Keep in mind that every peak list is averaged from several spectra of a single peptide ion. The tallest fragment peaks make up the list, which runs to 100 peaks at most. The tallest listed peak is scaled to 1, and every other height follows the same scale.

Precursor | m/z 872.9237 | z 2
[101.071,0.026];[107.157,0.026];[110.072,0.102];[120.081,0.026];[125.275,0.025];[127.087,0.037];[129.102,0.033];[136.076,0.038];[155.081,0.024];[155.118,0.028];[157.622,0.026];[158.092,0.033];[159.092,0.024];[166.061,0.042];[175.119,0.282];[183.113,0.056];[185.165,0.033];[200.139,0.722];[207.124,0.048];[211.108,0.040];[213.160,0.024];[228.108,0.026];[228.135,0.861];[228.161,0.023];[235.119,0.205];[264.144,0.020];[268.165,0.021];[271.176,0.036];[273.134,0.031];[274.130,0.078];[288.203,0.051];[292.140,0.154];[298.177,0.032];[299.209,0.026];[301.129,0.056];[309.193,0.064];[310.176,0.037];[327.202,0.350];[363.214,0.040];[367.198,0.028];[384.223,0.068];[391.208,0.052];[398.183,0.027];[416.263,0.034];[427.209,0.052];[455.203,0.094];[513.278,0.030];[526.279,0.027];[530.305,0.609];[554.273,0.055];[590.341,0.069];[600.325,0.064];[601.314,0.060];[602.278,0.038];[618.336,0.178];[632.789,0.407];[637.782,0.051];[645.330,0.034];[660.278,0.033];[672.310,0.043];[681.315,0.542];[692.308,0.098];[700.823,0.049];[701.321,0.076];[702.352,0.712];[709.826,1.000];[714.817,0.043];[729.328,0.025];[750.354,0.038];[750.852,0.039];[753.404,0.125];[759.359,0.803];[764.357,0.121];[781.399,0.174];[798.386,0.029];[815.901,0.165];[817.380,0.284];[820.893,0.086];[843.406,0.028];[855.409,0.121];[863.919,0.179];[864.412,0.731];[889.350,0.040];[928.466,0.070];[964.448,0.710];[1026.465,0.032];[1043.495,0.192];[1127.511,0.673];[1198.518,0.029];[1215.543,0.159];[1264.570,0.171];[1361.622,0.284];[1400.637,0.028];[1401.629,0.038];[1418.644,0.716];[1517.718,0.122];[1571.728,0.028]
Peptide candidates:
* NLVGPHYFDGDNQLR, probability 0.99
Elemental formula: C77H113N23O24; Explained intensity: 91%; Bond coverage: 14 of 14; Stretches of unproven order: none
Peak labels:
709.826 y12 2+
228.135 b2
759.359 y13 2+
864.412 prec-NH3 2+
200.139 a2
1418.644 y12
702.352 y6
964.448 y8
1127.511 y9
530.305 y4
681.315 y11 2+
632.789 y10 2+
327.202 b3
817.380 y7
1361.622 y11
175.119 y1
235.119 internal PH
1043.495 b9
863.919 prec-H2O 2+
618.336 b6
781.399 b7
1264.570 y10
815.901 y14 2+
1215.543 b11
292.140 internal GPH
753.404 a7
1517.718 y13
110.072 imm H
455.203 internal GPHY
701.321 y12-H2O 2+ isotope
928.466 b8
590.341 a6
384.223 b4
309.193 b3-H2O
600.325 b6-H2O
601.314 b6-NH3
301.129 internal HY
391.208 internal VGPH
288.203 y2
700.823 y12-H2O 2+
207.124 internal PH-CO
672.310 y11-H2O 2+
211.108 b2-NH3
750.852 y13-NH3 2+
1401.629 y12-NH3
136.076 imm Y
750.354 y13-H2O 2+
310.176 b3-NH3
127.087 internal GP-CO
271.176 y2-NH3
416.263 y3
645.330 y5
185.165 internal LV-CO
158.092 y1-NH3
660.278 internal PHYFD
1026.465 b9-NH3
273.134 internal HY-CO
513.278 y4-NH3
1198.518 b11-NH3
1400.637 y12-H2O
367.198 b4-NH3
398.183 internal PHY
299.209 a3
101.071 imm Q
120.081 imm F
729.328 b13 2+
155.081 internal GP
213.160 internal LV

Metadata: The sample derives from Escherichia coli. Fragmentation mode: HCD.